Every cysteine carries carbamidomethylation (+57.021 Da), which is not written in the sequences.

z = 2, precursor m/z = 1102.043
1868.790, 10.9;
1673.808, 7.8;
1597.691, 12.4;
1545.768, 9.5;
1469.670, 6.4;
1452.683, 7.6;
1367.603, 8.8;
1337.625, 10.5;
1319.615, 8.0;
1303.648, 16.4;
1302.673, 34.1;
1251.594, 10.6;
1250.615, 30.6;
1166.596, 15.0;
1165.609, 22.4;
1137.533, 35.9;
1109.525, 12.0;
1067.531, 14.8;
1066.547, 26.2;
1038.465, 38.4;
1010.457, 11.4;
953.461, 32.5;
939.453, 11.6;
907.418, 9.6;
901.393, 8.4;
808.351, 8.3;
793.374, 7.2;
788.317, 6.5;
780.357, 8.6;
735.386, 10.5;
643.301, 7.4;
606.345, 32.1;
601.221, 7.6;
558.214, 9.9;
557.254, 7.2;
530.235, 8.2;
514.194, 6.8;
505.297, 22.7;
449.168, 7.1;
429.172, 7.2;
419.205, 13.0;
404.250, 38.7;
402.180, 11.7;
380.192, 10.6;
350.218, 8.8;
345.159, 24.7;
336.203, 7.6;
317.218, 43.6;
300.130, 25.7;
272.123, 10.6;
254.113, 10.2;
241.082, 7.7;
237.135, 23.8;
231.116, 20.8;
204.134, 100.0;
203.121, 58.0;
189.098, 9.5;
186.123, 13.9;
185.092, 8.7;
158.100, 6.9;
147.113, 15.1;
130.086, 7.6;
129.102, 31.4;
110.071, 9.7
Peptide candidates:
#1 MVNGQEELHVISMETTSIGK	secure, 99%
Formula: C92H155N25O33S2 | Monoisotopic mass: 2202.0661 Da | Bond coverage: 16 of 19 | Source protein: Protein-glutamine gamma-glutamyltransferase 4 (TGM4, P49221) | Order not fixed by the main ion series: M1-V2, S12-M13
Annotation: immonium H = 110.071; y1-H2O = 129.102; y1-NH3 = 130.086; y1 = 147.113; y2-H2O = 186.123; a2 = 203.121; y2 = 204.134; b2 = 231.116; internal HV = 237.135; internal NGQ = 300.130; y3 = 317.218; b3 = 345.159; internal LHV = 350.218; internal ELH = 380.192; b4 = 402.180; y4 = 404.250; internal NGQE = 429.172; internal SMET = 449.168; y5 = 505.297; b5 = 530.235; y6 = 606.345; y7 = 735.386; b7 = 788.317; y9 = 953.461; b9 = 1038.465; y10 = 1066.547; b10 = 1137.533; y11 = 1165.609; b11 = 1250.615; y12 = 1302.673

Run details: The sample originates from Homo sapiens. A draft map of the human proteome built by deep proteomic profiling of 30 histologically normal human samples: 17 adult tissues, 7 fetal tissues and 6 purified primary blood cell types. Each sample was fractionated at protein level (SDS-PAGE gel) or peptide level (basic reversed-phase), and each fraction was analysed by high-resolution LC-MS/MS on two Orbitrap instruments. Experimental condition: clinical group: histologically normal; time: adult; material: prostate; extract: basic reversed-phase peptide fractionation; method: basic reversed-phase fractionation, LTQ Orbitrap Elite; fraction: 11. Enzymatic digestion was performed using trypsin. Peptide fragmentation: HCD.